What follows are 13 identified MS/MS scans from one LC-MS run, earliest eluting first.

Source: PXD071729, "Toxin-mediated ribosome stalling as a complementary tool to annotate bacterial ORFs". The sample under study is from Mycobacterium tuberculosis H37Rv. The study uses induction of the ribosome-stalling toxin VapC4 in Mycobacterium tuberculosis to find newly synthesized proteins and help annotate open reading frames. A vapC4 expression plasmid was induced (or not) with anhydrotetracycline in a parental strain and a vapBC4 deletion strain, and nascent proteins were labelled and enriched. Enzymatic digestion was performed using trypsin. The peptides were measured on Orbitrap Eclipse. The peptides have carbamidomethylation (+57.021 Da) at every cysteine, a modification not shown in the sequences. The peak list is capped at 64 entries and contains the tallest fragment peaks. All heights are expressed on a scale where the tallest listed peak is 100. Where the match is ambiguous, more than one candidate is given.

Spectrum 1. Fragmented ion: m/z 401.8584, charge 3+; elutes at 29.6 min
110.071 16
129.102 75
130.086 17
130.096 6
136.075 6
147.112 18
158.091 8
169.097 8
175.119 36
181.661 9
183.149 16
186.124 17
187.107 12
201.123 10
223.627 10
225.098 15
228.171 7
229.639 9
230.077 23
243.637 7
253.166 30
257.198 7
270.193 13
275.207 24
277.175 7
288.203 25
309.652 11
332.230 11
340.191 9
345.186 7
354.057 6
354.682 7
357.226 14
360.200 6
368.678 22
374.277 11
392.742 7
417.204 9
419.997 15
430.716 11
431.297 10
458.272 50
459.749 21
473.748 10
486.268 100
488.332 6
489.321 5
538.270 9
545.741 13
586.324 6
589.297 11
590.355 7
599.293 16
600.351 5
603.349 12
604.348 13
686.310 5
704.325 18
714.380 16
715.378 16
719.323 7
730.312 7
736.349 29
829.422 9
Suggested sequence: IDDIEGDRDR, probability 0.90
Explained peaks: y1 175.119, y9^2+ 545.741, y5^2+ 309.652, y7^2+ 430.716, a2 201.123, y3^2+ 223.627, y1-17 158.091, y6-17 730.312
Likely co-fragmented peptide: LRSEIDNVKK, charge 3, m/z 401.24; its peaks: y1 147.112, b2 270.193, y2 275.207, b3 357.226, y3 374.277, b4 486.268, y5 603.349, b6 714.380

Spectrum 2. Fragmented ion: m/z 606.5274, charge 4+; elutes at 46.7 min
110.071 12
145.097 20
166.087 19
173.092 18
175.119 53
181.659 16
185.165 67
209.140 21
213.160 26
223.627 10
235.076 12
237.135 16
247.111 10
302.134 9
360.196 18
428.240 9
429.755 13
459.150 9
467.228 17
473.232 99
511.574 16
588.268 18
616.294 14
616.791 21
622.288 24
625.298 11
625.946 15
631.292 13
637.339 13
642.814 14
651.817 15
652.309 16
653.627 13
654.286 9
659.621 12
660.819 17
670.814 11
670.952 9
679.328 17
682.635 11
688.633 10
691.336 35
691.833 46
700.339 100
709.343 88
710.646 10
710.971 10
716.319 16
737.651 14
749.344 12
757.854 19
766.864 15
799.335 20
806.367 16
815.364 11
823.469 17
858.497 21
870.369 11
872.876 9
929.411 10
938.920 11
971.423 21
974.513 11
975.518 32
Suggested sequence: IVM[+15.9949]STNNDDPAGACRPFDRDR, probability 0.99
Explained peaks: y12-18^2+ 700.339, y12^3+ 473.232, y12^2+ 709.343, a2 185.165, y1 175.119, b2 213.160, y10-17^2+ 616.791, y13-18^2+ 757.854, y9-17^2+ 588.268, b3 360.196, y11^2+ 660.819, y11-17^2+ 652.309, y13^3+ 511.574, y11-18^2+ 651.817, y16^3+ 625.946, y13^2+ 766.864, y19^3+ 737.651, y10-18^2+ 616.294, int M[+15.9949]S 235.076, y17^3+ 659.621, y10^2+ 625.298, y14-18^2+ 815.364, y3^2+ 223.627, y18^3+ 688.633, int VM[+15.9949] 247.111, y16-18^2+ 929.411, y3-18 428.240, y15-17^2+ 872.876, int NNDD 459.150

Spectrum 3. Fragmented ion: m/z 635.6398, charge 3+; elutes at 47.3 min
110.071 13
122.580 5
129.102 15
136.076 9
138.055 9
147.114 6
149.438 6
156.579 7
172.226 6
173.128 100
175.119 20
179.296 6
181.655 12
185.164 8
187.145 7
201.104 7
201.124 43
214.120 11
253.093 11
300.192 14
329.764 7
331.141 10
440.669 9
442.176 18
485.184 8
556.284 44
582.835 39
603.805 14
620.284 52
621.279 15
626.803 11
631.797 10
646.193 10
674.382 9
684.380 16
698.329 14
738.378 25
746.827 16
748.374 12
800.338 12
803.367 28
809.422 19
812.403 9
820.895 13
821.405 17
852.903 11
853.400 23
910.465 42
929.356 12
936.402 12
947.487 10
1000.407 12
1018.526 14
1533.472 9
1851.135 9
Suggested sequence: TVVLDDDGNEVKPGSGM[+15.9949]R, probability 0.90
Explained peaks: a2 173.128, y6 620.284, y6-64 556.284, b2 201.124, y15^2+ 803.367, y16^2+ 13C 853.400, y1 175.119, y14^2+ 746.827, y7-64 684.380, b3 300.192, y16-64^2+ 820.895, y7 748.374, y16^2+ 852.903, y12^2+ 631.797
Likely co-fragmented peptide: AAAM[+15.9949]TASAEYLR, charge 2, m/z 635.81; its peaks: b3 214.120, y6 738.378, y7 809.422, y8 910.465

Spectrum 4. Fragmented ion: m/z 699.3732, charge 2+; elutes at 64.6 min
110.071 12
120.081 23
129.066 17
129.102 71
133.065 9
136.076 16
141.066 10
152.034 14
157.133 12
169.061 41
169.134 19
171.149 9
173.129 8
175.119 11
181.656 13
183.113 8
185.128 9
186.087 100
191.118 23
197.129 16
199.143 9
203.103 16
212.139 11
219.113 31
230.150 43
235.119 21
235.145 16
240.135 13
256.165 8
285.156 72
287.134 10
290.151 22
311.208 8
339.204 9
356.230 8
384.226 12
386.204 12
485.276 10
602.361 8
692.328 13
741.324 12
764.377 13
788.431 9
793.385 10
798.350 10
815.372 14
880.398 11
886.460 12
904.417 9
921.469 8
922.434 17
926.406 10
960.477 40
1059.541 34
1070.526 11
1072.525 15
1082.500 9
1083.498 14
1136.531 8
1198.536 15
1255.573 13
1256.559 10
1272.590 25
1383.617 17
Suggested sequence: AAPVVGDADLQSVR, probability 0.90
Explained peaks: y9 960.477, y10 1059.541, b3 240.135, y7-17^2+ 386.204, a3 212.139, y1 175.119, b4 339.204, y7 788.431, y5 602.361, a4 311.208

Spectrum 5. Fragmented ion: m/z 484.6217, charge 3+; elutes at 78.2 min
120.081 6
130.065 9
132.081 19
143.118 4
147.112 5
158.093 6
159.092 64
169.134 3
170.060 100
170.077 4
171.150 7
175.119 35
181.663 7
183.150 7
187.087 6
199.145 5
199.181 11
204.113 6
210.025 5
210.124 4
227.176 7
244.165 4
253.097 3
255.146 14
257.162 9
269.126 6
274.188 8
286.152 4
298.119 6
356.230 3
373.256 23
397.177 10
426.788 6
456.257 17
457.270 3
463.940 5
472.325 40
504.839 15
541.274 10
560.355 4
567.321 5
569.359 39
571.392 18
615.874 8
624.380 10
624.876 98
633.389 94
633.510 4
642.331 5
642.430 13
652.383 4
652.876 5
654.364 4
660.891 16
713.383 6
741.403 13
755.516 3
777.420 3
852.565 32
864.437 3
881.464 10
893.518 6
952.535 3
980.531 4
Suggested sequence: WQERPLAVVVVR, probability 0.99
Explained peaks: y11-17^2+ 624.876, y11^2+ 633.389, immonium W 159.092, y4 472.325, y10^2+ 569.359, y1 175.119, y8 852.565, y3 373.256, y5 571.392, y9^2+ 504.839, y6 642.430, y11-18^2+ 624.380, b7 881.464, y2-17 257.162, y2 274.188, int VV-28 171.150, y8^2+ 426.788, b2-17 298.119, y1-17 158.093, int VV 199.145, int ER 286.152, y10-18^2+ 560.355, b8 980.531, b7-17 864.437, a8 952.535, y3-17 356.230, y7 755.516

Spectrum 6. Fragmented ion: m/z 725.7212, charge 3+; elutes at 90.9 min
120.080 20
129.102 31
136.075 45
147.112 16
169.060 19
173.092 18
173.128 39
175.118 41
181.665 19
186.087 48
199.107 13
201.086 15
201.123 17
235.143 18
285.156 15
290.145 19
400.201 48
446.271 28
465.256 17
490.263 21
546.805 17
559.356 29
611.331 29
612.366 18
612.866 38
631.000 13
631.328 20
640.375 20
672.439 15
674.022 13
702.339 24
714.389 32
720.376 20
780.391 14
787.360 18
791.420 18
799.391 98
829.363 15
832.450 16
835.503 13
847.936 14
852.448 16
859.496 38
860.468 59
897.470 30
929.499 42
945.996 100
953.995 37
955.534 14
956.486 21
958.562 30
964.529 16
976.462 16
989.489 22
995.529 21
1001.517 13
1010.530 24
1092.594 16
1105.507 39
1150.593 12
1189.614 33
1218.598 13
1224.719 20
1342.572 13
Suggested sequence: GQVPPDDRLTAILPPVTDDR, probability 0.90
Explained peaks: y17^2+ 945.996, y7 799.391, b2 186.087, y7^2+ 400.201, y1 175.118, y16^2+ 897.470, y6 702.339, y18^2+ 995.529, y17^3+ 13C 631.328, b2-17 169.060, y2 290.145, b3 285.156, y17^3+ 631.000

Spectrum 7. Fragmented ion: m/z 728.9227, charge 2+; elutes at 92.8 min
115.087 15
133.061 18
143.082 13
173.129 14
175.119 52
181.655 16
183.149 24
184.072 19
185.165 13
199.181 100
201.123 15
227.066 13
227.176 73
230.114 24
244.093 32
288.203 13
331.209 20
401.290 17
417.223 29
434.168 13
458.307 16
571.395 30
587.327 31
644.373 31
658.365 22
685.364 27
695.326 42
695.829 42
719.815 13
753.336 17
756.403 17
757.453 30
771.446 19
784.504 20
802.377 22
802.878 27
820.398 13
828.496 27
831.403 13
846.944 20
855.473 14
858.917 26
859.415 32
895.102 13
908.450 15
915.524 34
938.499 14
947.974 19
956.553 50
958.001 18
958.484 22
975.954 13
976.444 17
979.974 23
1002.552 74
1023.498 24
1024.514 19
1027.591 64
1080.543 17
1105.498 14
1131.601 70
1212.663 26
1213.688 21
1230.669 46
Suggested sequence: ILVESSAIADVALR, probability 0.99
Explained peaks: a2 199.181, y10 1002.552, b2 227.176, y11 1131.601, y1 175.119, y12 1230.669, y9 915.524, y6 644.373, y7 757.453, y8 828.496, y12-18 1212.663, y4 458.307, y2 288.203
Likely co-fragmented peptide: LLGAGITSDAFHM[+15.9949]VAPAADGVR, charge 3, m/z 729.04; its peaks: y3 331.209, y7 685.364, y8 756.403, y9 855.473

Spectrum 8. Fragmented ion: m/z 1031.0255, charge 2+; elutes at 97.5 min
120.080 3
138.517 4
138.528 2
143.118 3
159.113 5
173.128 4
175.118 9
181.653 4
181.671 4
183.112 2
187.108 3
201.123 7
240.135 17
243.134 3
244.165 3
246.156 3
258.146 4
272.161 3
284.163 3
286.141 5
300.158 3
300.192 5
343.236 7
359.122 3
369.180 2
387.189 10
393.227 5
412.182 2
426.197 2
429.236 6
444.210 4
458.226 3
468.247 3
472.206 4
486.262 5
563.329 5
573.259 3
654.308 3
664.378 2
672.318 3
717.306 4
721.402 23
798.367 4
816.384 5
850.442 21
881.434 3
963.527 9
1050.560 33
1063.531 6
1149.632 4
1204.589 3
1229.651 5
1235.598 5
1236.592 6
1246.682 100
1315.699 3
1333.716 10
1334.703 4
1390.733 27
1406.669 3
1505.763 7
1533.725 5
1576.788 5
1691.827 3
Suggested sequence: SVLEVGAGIGDHTQFFLDR, probability 0.90
Explained peaks: y1 175.118, y10 13C 1236.592, y8 1063.531, b4 429.236, y10 1235.598, b3 300.192, y14 1533.725, a2 159.113, immonium F 120.080, y16^2+ 881.434, b2 187.108
Likely co-fragmented peptide: VTGLDADGSPVSIEGTGLFAR, charge 2, m/z 1031.53; its peaks: b2 201.123, y2 246.156, b3 258.146, y3 393.227, y5 563.329, y6 664.378, b7 672.318, y7 721.402, y8 850.442, y9 963.527, y10 1050.560, y11 1149.632, y12 1246.682, y13 1333.716, y14 1390.733, y15 1505.763, y17 1691.827

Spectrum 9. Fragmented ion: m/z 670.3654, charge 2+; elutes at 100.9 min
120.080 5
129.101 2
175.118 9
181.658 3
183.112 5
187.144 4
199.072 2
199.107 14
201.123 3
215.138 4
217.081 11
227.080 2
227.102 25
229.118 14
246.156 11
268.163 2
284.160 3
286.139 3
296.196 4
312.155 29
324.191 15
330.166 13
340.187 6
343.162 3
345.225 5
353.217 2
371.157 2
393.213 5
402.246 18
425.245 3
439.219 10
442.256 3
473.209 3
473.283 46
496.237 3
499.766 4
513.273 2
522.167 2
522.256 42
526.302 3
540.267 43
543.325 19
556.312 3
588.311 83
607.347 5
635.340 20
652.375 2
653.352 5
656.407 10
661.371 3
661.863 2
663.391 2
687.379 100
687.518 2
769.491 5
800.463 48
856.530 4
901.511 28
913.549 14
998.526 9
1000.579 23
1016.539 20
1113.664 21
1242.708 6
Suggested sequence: [-17.0265]-QVLDTLVDAGVAR, probability 0.99
Explained peaks: y7 687.379, y6 588.311, y8 800.463, y5 473.283, b5 540.267, b5-18 522.256, int LDT-18 312.155, y9 901.511, b6-18 635.340, y10 1016.539, y4 402.246, b3 324.191, int LD 229.118, int LDT 330.166, y2 246.156, int DT 217.081, b4 439.219, y10-18 998.526, y1 175.118, y3 345.225, b6 653.352, a2 183.112, a3 296.196, int TL-28 187.144, int TL 215.138, y10-18^2+ 499.766, int VDA 286.139, y11-18^2+ 556.312, y9-18^2+ 442.256, int VDAG 343.162, int LD-28 201.123, int DT-18 199.072

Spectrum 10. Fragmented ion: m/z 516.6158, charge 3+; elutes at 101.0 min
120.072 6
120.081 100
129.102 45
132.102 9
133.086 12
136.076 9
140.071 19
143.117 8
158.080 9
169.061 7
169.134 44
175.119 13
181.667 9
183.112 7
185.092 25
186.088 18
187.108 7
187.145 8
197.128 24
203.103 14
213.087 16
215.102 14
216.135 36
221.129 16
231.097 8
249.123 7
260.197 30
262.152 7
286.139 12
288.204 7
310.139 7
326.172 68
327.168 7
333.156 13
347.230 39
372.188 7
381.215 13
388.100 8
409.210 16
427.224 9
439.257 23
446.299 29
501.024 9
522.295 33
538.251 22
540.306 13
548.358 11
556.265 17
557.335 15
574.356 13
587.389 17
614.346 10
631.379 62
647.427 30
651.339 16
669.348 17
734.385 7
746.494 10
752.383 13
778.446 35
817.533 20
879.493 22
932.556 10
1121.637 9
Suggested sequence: ETPVELTFGQVSKI, probability 0.99
Explained peaks: immonium F 120.081, int PVE 326.172, y6 631.379, int PV-28 169.134, y3 347.230, int SK 216.135, y7 778.446, y2 260.197, y4 446.299, int PV 197.128, int PVEL 439.257, b5-18 538.251, y8 879.493, int GQ 186.088, b6 669.348, b5 556.265, b4-18 409.210, int TF-28 221.129, b6-18 651.339, b2-18 213.087, y5-17 557.335, a2 203.103, y7-17^2+ 381.215, int PVELT 540.306, b7-18 752.383, int FGQ 333.156, y5 574.356, y6-17 614.346, b4 427.224, y1 132.102, y10 1121.637, b2 231.097, int VS 187.108, b3-18 310.139, int TF 249.123, int GQVS 372.188
Likely co-fragmented peptide: VDAVVFLLR, charge 2, m/z 516.32; its peaks: y1 175.119, b2 215.102, b3 286.139, y2 288.204, y4 548.358, y5 647.427, y6 746.494, y7 817.533, y8 932.556

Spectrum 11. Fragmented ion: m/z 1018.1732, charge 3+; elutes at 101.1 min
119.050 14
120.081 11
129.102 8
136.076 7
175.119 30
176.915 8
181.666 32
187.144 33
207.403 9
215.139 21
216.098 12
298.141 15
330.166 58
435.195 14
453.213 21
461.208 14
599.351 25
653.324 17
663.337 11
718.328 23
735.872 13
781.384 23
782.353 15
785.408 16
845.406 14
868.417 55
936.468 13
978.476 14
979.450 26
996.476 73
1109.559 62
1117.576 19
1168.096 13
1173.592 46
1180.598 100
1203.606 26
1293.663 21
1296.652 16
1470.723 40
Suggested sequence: TLDMWATALEANKDQAIAIQSQTVYDR, probability 0.99
Explained peaks: y10 1180.598, y8 996.476, y9 1109.559, b3 330.166, y7 868.417, a2 187.144, y1 175.119, y22^2+ 1203.606, y8-17 979.450, b6 718.328, y6 781.384, y3 453.213, b2 215.139, y20^2+ 1117.576, y5 653.324, y23^2+ 1296.652, b4 461.208, y3-18 435.195, y21^2+ 1168.096, int QS 216.098, immonium Y 136.076

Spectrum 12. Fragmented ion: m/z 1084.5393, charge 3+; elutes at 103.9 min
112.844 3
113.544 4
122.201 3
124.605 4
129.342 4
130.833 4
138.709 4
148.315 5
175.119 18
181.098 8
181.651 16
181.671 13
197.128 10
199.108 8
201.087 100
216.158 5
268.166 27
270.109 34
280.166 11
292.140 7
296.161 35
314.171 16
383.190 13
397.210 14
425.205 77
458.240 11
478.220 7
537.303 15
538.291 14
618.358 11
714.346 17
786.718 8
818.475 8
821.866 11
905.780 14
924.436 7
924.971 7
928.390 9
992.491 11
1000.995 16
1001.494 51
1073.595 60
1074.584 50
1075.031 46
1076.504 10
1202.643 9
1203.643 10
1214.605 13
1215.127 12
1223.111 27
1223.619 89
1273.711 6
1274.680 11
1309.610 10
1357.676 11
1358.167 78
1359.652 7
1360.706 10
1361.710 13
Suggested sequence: [-17.0265]-QLAELPGDPTVFPGHWYSAEPSASLSEVKR, probability 0.90
Explained peaks: b4 425.205, y10 1073.595, b3 296.161, int PGD 270.109, a3 268.166, y22^2+ 1223.111, y1 175.119, y18^2+ 1000.995, int LAE 314.171, y10^2+ 537.303, a4 397.210, b5 538.291, int LPGD 383.190, y22-17^2+ 1214.605, y13 13C 1361.710, y18-17^2+ 992.491, y5 618.358, y25^2+ 1357.676, a2 197.128, y13 1360.706, y11 13C 1203.643, y11 1202.643, y7 818.475, int PGH 292.140, int PGHW 478.220

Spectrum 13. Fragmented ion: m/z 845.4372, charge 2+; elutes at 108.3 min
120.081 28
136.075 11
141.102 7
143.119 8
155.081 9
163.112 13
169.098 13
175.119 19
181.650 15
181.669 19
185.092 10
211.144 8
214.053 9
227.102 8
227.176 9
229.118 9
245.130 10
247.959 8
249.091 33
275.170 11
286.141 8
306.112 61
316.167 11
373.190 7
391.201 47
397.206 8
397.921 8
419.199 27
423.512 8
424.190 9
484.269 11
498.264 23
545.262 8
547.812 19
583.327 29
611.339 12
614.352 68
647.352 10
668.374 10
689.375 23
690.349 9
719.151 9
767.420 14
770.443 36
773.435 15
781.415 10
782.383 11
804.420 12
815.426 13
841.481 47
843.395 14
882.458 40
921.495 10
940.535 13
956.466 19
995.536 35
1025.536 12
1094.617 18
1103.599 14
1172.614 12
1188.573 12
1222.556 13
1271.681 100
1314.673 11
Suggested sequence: TM[+15.9949]GLPATVVDWGLWK, probability 0.90
Explained peaks: y11 1271.681, b3 306.112, a4 391.201, b2 249.091, b4 419.199, y5 689.375, y9 1103.599, y6 804.420, y2-17 316.167, b2-64 185.092
Likely co-fragmented peptide: TPVEAIGVDLVAGADTSVAGVPELAGK, charge 3, m/z 846.12; its peaks: y3 275.170, b6 611.339, y6 614.352, y8 770.443, y9 841.481, b9 882.458, b11 1094.617